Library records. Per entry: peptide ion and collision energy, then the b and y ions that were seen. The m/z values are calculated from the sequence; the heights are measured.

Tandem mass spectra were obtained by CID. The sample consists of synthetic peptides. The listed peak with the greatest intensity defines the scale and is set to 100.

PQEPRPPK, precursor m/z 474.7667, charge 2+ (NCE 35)
226.12: 38 b2
244.17: 2 y2
341.22: 10 y3
353.19: 4 b6++
355.16: 47 b3
362.21: 3 y6++
401.71: 8 b7++
426.24: 14 y7++
452.21: 3 b4
497.32: 2 y4
594.37: 100 y5
608.32: 10 b5
705.37: 12 b6
723.41: 65 y6
851.47: 8 y7

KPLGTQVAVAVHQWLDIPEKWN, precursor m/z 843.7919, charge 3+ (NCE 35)
319.14: 3 y2
447.24: 3 y3
497.31: 1 b5
601.36: 4 b12++
664.84: 2 y10++
665.39: 11 b13++
673.33: 35 y5
724.44: 4 b7
733.36: 5 y11++
758.43: 14 b14++
782.90: 1 y12++
786.41: 19 y6
795.47: 11 b8
814.97: 9 b15++
818.42: 3 y13++
872.48: 59 b16++
894.54: 4 b9
901.44: 7 y7
903.47: 2 y15++
929.02: 100 b17++
965.58: 4 b10
977.55: 3 b18++
1014.53: 5 y8
1017.03: 2 y17++
1042.07: 20 b19++
1064.65: 10 b11
1067.56: 1 y18++
1096.07: 6 y19++
1106.12: 26 b20++
1152.61: 7 y20++
1199.16: 3 b21++
1200.60: 14 y9
1201.71: 18 b12
1328.66: 2 y10
1329.76: 2 b13
1857.04: 2 b17

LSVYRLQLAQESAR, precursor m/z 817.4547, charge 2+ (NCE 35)
333.19: 42 y3
430.75: 4 b7++
451.74: 2 y8++
462.23: 8 y4
463.26: 4 b4
487.30: 4 b8++
508.28: 6 y9++
522.81: 8 b9++
586.84: 13 b10++
590.29: 19 y5
619.36: 36 b5
651.36: 17 b11++
661.33: 55 y6
667.86: 17 y11++
694.88: 11 b12++
717.40: 23 y12++
730.40: 8 b13++
732.44: 26 b6
760.91: 9 y13++
774.41: 66 y7
860.50: 55 b7
902.47: 68 y8
973.58: 32 b8
1015.55: 100 y9
1044.62: 43 b9
1172.68: 42 b10
1301.72: 70 b11
1388.75: 8 b12
1459.79: 34 b13
1520.82: 4 y13

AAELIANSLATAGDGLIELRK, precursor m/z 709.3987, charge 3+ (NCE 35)
272.12: 5 b3
385.21: 11 b4
386.26: 3 y6++
498.29: 12 b5
536.31: 1 y10++
569.33: 7 b6
586.84: 3 y11++
622.35: 6 y12++
678.90: 6 y13++
683.37: 1 b7
722.41: 7 y14++
770.40: 4 b8
771.51: 3 y6
779.43: 37 y15++
814.95: 100 y16++
828.53: 1 y7
871.49: 59 y17++
928.04: 23 y18++
992.56: 11 y19++

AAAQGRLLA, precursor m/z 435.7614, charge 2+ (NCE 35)
143.08: 3 b2
203.14: 4 y2
214.12: 5 b3
316.22: 2 y3
329.21: 5 y6++
334.70: 6 b7++
342.18: 8 b4
364.72: 40 y7++
391.24: 100 b8++
400.24: 4 y8++
472.32: 2 y4
529.35: 23 y5
555.30: 5 b6
657.40: 11 y6
668.38: 13 b7
728.44: 8 y7
781.47: 3 b8

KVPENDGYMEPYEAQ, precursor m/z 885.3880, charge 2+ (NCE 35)
347.16: 2 y3
454.27: 2 b4
510.22: 2 y4
607.27: 73 y5
683.34: 10 b6
712.31: 3 b12++
736.31: 14 y6
740.36: 3 b7
776.83: 16 b13++
812.35: 80 b14++
867.36: 45 y7
903.42: 11 b8
1030.42: 3 y8
1034.46: 24 b9
1087.44: 9 y9
1163.50: 100 b10
1202.47: 2 y10
1260.56: 2 b11
1316.51: 2 y11
1423.62: 9 b12
1542.61: 26 y13
1552.66: 19 b13
1623.70: 14 b14

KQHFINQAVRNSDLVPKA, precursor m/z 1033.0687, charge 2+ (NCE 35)
315.20: 6 y3
414.27: 2 y4
527.36: 4 y5
642.38: 3 y6
654.37: 2 b5
768.42: 1 b6
769.89: 6 b13++
826.44: 15 b14++
836.46: 1 y15++
843.46: 2 y8
875.97: 100 b15++
896.47: 2 b7
904.99: 7 y16++
924.50: 5 b16++
967.51: 2 b8
969.02: 7 y17++
988.54: 17 b17++
999.56: 5 y9
1066.58: 4 b9
1098.63: 2 y10
1169.66: 2 y11
1222.68: 1 b10
1411.77: 3 y13
1524.85: 2 y14
1538.78: 13 b13
1651.87: 4 b14
1671.92: 1 y15
1750.93: 27 b15

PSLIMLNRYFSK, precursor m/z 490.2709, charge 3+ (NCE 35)
185.09: 5 b2
234.14: 2 y2
298.18: 3 b3
381.21: 2 y3
407.71: 2 y6++
411.26: 3 b4
463.27: 10 b8++
464.26: 5 y7++
529.78: 19 y8++
542.30: 2 b5
544.28: 2 y4
544.80: 2 b9++
586.32: 21 y9++
642.86: 69 y10++
655.38: 1 b6
661.85: 1 b11++
686.38: 100 y11++
700.38: 1 y5
814.42: 2 y6
927.50: 1 y7
1058.55: 1 y8

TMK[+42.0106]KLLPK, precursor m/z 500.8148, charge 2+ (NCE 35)
147.11: 5 y1
233.10: 10 b2
244.17: 62 y2
299.72: 3 y5++
357.25: 25 y3
379.24: 1 b6++
384.77: 52 y6++
403.20: 20 b3
427.76: 6 b7++
450.29: 27 y7++
470.33: 23 y4
531.30: 8 b4
598.43: 35 y5
644.38: 24 b5
757.46: 100 b6
768.53: 84 y6
854.52: 9 b7
899.57: 1 y7

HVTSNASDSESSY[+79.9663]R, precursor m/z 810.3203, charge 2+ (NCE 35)
237.13: 24 b2
406.68: 7 b8++
418.15: 4 y2
425.21: 2 b4
505.18: 7 y3
539.26: 10 b5
541.20: 10 y9++
558.23: 3 b11++
592.21: 40 y4
598.22: 2 y10++
610.29: 19 b6
692.26: 6 y12++
697.33: 7 b7
721.26: 17 y5
723.26: 8 b13++
741.79: 9 y13++
899.39: 11 b9
923.31: 8 y7
1010.35: 49 y8
1028.43: 21 b10
1081.38: 26 y9
1115.46: 6 b11
1195.43: 36 y10
1282.46: 29 y11
1383.51: 100 y12
1482.57: 7 y13